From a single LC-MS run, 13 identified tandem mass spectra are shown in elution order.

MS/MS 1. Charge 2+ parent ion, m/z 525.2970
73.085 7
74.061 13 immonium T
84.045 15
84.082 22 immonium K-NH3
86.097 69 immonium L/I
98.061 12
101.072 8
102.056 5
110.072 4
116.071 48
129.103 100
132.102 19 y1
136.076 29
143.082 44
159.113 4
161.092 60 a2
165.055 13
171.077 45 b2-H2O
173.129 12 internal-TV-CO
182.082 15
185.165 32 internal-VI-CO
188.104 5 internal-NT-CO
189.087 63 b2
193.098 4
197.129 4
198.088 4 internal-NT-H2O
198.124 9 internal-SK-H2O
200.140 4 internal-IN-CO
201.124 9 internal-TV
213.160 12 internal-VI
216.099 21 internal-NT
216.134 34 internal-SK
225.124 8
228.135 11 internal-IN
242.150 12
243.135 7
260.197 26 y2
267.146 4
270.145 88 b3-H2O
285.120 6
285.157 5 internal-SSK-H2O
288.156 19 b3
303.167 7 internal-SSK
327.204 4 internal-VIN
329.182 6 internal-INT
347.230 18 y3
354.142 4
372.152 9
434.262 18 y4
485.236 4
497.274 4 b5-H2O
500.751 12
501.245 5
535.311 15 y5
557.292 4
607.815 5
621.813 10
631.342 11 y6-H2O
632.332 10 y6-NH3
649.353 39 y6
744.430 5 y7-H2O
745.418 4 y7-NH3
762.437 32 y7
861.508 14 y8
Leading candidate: STVINTSSKL
Assignment confidence: 99%
PTMs: none | Share of listed intensity explained: 66%

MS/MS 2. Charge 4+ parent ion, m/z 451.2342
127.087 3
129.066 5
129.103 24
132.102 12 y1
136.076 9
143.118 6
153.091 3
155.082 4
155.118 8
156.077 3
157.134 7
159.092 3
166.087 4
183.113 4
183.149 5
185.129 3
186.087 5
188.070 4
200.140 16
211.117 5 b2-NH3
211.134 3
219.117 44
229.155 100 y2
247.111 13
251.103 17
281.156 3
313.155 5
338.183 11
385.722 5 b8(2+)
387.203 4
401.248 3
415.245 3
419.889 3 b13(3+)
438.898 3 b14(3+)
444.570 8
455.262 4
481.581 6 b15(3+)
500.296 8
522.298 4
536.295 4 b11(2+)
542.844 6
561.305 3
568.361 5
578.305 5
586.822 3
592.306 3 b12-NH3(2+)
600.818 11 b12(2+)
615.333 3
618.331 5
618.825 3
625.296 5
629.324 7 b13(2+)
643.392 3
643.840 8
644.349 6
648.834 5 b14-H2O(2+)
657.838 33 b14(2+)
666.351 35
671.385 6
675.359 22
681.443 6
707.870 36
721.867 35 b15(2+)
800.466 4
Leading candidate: ARSGGGKRPGFEGGQMPL
Assignment confidence: 90%
PTMs: none | Share of listed intensity explained: 36%

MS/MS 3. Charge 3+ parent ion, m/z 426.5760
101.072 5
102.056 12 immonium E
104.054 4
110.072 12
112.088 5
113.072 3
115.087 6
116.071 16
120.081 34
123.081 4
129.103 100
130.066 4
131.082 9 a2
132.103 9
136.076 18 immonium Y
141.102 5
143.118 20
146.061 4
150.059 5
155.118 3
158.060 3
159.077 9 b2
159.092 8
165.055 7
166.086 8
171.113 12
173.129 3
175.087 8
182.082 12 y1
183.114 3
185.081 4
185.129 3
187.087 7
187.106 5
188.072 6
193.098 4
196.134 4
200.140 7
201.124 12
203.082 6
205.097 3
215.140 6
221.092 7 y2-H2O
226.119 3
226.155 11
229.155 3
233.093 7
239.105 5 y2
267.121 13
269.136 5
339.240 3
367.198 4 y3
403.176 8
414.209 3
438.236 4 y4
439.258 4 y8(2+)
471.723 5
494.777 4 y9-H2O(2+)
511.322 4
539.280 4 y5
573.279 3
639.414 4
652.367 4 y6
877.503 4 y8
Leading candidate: TGIEPKLTAKGY
Assignment confidence: 99%
PTMs: none | Share of listed intensity explained: 19%

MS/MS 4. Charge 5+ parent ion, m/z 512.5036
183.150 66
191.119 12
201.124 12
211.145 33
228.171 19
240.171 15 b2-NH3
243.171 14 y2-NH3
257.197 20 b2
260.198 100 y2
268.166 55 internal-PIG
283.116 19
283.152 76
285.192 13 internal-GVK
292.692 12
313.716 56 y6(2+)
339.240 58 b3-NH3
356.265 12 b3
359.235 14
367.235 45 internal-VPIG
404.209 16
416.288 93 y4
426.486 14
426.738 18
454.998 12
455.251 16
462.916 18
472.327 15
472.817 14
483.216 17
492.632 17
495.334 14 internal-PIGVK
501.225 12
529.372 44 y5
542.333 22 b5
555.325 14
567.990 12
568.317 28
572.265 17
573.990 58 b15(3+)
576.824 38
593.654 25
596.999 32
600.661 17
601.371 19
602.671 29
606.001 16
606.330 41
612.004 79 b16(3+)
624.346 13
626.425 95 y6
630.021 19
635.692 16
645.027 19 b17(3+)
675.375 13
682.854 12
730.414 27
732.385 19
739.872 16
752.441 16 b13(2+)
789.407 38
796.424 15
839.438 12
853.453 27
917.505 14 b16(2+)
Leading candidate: KKVADKQIRIEGHTDNVPIGVKL
Assignment confidence: 90%
PTMs: none | Share of listed intensity explained: 47%

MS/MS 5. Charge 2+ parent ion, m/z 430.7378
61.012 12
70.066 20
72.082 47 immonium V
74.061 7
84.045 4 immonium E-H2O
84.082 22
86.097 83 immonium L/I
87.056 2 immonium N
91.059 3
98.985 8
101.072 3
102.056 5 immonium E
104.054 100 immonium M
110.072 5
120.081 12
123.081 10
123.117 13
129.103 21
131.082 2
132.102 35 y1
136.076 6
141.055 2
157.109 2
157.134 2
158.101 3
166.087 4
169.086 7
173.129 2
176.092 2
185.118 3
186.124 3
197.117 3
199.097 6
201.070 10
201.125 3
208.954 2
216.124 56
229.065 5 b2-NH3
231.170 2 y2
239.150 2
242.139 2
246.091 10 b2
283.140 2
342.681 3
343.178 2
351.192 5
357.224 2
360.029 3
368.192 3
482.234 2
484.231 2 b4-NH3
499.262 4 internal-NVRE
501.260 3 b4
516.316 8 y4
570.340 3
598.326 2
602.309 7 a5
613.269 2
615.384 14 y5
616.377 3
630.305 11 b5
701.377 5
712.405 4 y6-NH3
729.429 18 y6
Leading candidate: MNVREVL
Assignment confidence: 99%
PTMs: none | Share of listed intensity explained: 55%

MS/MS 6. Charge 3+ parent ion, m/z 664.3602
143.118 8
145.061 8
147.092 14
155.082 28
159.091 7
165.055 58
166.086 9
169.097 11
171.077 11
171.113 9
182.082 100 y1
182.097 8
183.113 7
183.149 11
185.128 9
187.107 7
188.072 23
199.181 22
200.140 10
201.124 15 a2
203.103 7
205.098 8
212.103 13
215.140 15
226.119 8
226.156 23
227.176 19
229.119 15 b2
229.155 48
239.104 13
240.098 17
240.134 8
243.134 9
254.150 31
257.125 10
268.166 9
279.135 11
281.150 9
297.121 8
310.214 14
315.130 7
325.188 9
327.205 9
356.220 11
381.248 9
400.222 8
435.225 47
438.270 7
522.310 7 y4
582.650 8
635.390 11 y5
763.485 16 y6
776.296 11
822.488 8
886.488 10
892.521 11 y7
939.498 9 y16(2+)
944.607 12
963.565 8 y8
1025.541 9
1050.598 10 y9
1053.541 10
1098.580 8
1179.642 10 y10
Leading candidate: LDQQQAKESAEKIRLAY
Assignment confidence: 99%
PTMs: none | Share of listed intensity explained: 23%

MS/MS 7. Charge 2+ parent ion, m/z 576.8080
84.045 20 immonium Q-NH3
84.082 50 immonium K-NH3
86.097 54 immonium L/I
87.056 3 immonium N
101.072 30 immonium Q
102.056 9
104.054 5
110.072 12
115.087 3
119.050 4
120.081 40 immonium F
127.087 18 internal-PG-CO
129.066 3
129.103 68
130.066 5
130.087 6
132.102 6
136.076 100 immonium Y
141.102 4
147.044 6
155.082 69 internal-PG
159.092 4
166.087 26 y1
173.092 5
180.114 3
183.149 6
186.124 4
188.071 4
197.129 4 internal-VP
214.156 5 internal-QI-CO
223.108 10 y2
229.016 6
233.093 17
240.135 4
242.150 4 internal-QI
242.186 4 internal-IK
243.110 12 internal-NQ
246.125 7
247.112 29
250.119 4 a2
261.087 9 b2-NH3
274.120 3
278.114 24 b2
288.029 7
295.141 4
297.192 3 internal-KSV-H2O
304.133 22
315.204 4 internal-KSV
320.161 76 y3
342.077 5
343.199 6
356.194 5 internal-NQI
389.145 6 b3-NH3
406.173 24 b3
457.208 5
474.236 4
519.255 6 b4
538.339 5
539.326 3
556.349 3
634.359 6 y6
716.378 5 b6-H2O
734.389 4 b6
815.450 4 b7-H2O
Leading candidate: YNQIKSVPGF
Assignment confidence: 99%
PTMs: none | Share of listed intensity explained: 69%

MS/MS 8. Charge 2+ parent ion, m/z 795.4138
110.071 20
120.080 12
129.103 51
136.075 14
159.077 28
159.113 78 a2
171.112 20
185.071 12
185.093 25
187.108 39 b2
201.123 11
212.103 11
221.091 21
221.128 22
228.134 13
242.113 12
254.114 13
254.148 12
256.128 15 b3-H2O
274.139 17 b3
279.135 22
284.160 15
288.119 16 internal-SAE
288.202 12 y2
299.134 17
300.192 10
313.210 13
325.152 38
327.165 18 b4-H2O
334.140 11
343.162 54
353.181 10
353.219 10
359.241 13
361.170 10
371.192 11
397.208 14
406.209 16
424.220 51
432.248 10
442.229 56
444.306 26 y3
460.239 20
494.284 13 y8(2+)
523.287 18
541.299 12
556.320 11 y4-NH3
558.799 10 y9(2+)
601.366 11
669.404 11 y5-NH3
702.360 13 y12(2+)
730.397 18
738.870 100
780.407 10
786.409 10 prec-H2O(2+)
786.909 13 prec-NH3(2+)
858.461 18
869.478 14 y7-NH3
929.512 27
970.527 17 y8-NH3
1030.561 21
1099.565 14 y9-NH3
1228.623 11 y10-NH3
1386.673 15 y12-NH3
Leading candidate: SVSAEETAEIERRL
Assignment confidence: 90%
PTMs: none | Share of listed intensity explained: 29%

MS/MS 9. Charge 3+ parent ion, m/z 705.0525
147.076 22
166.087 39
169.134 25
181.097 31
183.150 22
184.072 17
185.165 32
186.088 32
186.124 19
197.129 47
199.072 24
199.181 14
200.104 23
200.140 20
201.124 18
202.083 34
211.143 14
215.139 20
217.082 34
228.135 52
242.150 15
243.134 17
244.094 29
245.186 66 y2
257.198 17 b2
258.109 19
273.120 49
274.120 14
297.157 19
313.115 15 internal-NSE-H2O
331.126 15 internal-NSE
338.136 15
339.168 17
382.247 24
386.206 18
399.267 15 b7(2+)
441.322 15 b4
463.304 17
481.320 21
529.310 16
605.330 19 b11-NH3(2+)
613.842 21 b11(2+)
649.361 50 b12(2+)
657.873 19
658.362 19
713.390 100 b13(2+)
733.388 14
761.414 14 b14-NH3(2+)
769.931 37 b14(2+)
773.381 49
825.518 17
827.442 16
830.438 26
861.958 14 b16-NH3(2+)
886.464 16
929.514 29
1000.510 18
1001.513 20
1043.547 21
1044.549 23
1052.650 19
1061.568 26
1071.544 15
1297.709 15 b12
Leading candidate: KKIAKDLADNEAQINSELL
Assignment confidence: 90%
PTMs: none | Share of listed intensity explained: 26%

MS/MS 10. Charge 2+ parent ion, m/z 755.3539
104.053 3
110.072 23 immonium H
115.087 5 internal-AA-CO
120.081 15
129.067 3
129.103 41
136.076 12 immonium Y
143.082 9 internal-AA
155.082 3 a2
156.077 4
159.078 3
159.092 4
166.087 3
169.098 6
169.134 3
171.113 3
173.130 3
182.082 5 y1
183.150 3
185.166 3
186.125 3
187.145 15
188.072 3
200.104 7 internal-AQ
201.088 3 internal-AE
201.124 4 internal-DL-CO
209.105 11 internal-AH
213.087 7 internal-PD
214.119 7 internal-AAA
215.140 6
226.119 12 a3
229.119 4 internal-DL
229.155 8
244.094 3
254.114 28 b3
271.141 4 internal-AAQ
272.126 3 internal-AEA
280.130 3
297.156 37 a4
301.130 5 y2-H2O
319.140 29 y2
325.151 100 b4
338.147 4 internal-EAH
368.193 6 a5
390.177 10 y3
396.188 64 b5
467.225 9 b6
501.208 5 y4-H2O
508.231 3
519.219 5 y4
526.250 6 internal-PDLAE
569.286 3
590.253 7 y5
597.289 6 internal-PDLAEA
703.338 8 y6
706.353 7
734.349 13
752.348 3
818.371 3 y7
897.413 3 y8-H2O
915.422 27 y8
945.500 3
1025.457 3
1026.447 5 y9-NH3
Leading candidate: (pyro)-QAAAAAQPDLAEAHY
Assignment confidence: 99%
PTMs: cyclisation to pyroglutamate on the N-terminus | Share of listed intensity explained: 73%

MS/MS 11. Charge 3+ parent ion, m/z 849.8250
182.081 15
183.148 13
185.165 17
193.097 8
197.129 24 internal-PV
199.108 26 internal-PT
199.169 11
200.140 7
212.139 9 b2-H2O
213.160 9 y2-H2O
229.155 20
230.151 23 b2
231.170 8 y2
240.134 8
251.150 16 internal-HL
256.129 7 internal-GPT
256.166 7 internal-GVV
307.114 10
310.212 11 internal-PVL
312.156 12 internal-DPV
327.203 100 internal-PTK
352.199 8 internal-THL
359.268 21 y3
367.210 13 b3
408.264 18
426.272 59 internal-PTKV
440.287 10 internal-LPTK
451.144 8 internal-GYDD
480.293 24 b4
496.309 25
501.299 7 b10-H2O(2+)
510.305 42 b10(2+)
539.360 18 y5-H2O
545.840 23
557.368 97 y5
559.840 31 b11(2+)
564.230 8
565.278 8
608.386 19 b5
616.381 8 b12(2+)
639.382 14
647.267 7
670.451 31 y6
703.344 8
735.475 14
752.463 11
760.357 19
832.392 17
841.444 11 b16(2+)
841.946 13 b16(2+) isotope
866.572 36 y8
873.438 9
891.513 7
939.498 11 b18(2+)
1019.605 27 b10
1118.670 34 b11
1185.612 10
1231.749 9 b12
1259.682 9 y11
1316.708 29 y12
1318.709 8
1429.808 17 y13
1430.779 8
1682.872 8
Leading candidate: KTHLKGPTGVVIGYDDPVLPTKVL
Assignment confidence: 99%
PTMs: none | Share of listed intensity explained: 72%

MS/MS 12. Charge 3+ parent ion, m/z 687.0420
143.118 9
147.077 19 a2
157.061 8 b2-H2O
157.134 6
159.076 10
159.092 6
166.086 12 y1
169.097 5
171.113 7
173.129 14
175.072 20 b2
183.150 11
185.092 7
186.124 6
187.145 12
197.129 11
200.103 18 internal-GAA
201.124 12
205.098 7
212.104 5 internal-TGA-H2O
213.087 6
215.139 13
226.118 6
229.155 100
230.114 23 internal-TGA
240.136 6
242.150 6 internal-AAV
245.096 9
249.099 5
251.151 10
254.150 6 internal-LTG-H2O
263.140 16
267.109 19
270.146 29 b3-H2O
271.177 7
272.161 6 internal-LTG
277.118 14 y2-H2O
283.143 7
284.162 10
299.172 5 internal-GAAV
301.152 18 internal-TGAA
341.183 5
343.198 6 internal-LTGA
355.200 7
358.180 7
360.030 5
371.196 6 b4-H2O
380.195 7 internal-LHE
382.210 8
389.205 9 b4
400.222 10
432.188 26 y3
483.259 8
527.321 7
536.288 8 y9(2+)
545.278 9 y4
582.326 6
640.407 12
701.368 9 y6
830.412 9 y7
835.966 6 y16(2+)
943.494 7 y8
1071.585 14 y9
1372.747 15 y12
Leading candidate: SSLTGAAVTTVKIEGVLHEF
Assignment confidence: 99%
PTMs: none | Share of listed intensity explained: 43%

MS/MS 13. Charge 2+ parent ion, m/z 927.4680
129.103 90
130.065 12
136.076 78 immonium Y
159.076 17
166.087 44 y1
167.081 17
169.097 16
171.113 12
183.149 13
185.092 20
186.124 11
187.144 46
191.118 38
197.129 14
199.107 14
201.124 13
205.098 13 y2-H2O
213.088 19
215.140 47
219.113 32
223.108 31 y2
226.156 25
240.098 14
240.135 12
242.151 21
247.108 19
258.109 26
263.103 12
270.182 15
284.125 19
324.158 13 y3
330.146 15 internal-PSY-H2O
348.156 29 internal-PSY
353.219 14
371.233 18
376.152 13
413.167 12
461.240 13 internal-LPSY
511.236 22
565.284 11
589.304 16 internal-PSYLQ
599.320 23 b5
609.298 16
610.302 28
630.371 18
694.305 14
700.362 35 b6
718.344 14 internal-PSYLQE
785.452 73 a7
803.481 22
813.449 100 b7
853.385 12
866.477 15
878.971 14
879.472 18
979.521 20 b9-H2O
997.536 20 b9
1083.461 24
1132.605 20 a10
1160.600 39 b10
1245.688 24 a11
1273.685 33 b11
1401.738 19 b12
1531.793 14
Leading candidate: RELAETLPSYLQETGF
Assignment confidence: 99%
PTMs: none | Share of listed intensity explained: 43%

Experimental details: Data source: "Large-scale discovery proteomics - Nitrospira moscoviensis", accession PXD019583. The sample was prepared from Nitrospira moscoviensis. Conditions of this sample: strain: M-1; genome: NZ_CP011801.1; material: cells; medium: NOB mineral salts medium with nitrite; setting: membrane bioreactor, steady state; extract: membrane protein fraction (DDM solubilised). Protease: chymotrypsin. Instrument of acquisition: Q Exactive.